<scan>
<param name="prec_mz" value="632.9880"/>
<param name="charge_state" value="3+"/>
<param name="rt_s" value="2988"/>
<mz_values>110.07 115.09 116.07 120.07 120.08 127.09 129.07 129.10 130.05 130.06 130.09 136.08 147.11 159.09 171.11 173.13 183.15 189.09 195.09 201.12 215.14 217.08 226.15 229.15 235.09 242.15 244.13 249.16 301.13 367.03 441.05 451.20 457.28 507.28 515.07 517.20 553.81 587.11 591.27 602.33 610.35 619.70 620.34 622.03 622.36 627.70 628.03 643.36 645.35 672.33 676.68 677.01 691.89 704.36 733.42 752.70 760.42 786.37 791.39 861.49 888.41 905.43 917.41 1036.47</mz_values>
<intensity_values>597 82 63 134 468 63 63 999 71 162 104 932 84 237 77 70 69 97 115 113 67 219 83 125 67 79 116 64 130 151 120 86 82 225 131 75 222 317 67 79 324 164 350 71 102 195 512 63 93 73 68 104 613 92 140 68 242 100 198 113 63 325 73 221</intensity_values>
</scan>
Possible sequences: {"KNTLYLQMNSLRAEDT": "high, 99%"}
PTMs: none
Theoretical neutral mass: 1895.9411 Da
Cleavages seen: 10 of 15
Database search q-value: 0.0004
Neutral mass: 1895.942 Da
Order taken from the database: K1-L4, R12-E14
Fragment annotation:
- y1, 120.07
- y2, 235.09
- y5, 591.27
- y6, 704.36
- y7, 791.39
- y8, 905.43
- y9, 1036.47
- b4, 457.28
- b5, 620.34
- b6, 733.42
- b7, 861.49
- y2-H2O, 217.08
- y8-NH3, 888.41
- b5-H2O, 602.33
- Y immonium, 136.08

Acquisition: The sample was sourced from Homo sapiens. Experimental condition: material: tumor tissue; clinical group: clear cell renal cell carcinoma; extract: HLA class II peptides (Tü39 and L243 immunoprecipitation). The peptides were analyzed without enzymatic digestion. Acquisition: HCD on LTQ Orbitrap.